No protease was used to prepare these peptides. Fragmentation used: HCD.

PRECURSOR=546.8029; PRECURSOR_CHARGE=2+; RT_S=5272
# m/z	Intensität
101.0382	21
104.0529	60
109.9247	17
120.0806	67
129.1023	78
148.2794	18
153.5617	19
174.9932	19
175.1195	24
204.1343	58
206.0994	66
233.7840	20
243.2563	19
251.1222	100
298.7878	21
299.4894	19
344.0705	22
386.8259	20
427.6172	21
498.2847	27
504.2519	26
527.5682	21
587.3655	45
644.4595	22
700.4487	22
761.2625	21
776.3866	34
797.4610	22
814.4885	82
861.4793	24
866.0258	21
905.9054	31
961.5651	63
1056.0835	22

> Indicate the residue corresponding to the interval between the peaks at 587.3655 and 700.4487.
A residue mass of 113.0841, that of leucine or isoleucine (L/I), matches the observed gap of 113.0832.

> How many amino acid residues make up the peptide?
9 residues long.

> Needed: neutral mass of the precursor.
That works out to 1091.591 Da: (m/z − 1.00728) × 2.

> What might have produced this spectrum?
MFNIRNIGK 99%

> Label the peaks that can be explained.
104.0529	immonium M
120.0806	immonium F
129.1023	y1-H2O
204.1343	y2
251.1222	a2
587.3655	y5
700.4487	y6
776.3866	b6
797.4610	y7-NH3
814.4885	y7
961.5651	y8

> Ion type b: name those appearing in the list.
b6.

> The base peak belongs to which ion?
The peak at m/z 251.1222 is assigned to a2, which represents the first 2 residues (MF), charge 1+, minus CO.